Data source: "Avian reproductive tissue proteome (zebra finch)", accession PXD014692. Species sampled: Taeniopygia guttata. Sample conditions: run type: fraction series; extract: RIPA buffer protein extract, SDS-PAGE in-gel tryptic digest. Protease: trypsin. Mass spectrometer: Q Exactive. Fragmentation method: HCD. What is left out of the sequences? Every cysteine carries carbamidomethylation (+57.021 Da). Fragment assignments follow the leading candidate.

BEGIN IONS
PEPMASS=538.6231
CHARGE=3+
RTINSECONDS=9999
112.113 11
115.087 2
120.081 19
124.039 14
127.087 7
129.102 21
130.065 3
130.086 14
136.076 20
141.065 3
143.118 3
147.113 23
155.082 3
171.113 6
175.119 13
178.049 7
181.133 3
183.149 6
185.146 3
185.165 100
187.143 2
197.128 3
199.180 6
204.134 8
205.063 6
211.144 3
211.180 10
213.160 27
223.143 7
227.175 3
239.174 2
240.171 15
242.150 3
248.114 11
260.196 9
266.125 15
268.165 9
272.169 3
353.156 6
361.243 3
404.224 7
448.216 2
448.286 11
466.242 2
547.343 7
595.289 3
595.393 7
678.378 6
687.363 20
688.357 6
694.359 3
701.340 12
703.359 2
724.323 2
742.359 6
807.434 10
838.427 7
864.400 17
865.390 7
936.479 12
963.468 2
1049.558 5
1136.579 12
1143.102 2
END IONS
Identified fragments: y1 = 147.11; y2 = 260.20; y3 = 361.24; y5 = 547.34; y6 = 678.38; y9 = 1049.56; y10 = 1136.58; b2 = 213.16; b8 = 807.43; b8^2 = 404.22; b9 = 936.48; y1-H2O = 129.10; y1-NH3 = 130.09; a2 = 185.17; IGA internal = 242.15; GAH internal = 266.13; GAHS internal = 353.16
Interpretation: VIGAHSLEEMVSTLK
Estimated confidence: 99%
Molecular formula: C70H120N18O23S
Theoretical neutral mass: 1612.8494 Da
Mass error: -1.2 ppm
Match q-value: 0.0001
Source protein: 6-phosphogluconate dehydrogenase, decarboxylating (PGD, A0A674GZQ8)
Observed mass: 1612.847 Da